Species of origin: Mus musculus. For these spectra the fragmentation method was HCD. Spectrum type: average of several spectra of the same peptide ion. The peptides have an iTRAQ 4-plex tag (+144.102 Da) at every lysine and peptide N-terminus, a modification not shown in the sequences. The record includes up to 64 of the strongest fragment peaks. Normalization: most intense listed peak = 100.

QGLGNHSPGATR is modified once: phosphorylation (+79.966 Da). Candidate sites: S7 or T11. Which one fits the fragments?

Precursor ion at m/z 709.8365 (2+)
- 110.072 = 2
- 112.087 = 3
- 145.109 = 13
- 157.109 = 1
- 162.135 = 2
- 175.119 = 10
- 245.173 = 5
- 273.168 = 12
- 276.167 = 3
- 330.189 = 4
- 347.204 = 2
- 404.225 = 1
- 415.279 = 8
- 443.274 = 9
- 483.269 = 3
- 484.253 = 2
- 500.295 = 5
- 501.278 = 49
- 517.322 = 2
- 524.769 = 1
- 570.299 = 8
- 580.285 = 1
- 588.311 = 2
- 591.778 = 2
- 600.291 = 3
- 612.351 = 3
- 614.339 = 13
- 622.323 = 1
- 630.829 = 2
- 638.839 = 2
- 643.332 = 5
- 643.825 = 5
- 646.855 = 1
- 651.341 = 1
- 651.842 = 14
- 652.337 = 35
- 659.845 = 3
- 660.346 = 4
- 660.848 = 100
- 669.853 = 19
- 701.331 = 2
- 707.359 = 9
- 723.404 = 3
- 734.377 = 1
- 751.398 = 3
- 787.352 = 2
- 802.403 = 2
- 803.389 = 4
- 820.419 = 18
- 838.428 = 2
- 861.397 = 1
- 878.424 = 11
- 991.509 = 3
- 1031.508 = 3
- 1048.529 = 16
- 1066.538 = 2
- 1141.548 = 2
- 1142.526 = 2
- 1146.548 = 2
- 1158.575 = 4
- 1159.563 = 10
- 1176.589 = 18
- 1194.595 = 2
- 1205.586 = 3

A fit to y2 at 276.167, y3 at 347.204 and y5 at 501.278 is obtained with S7 and not with T11. The modification lies on S7, hence QGLGNHS[Phospho]PGATR.

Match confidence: 99%
Matched peaks:
- imm H, 110.072
- imm R-17, 112.087
- tag ion, 145.109
- y1-18, 157.109
- y1, 175.119
- a1, 245.173
- b1, 273.168
- y2, 276.167
- b2, 330.189
- y3, 347.204
- y4, 404.225
- a3, 415.279
- b3, 443.274
- b4-17, 483.269
- y5-17, 484.253
- b4, 500.295
- y5, 501.278
- y11-98^2+, 524.769
- y6-98, 570.299
- b5, 614.339
- precursor-98^2+, 660.848
- precursor-17^2+, 701.331
- y7-98, 707.359
- a6, 723.404
- b6-17, 734.377
- b6, 751.398
- b7-98, 820.419
- y9-98, 878.424
- y10-98, 991.509
- y11-98, 1048.529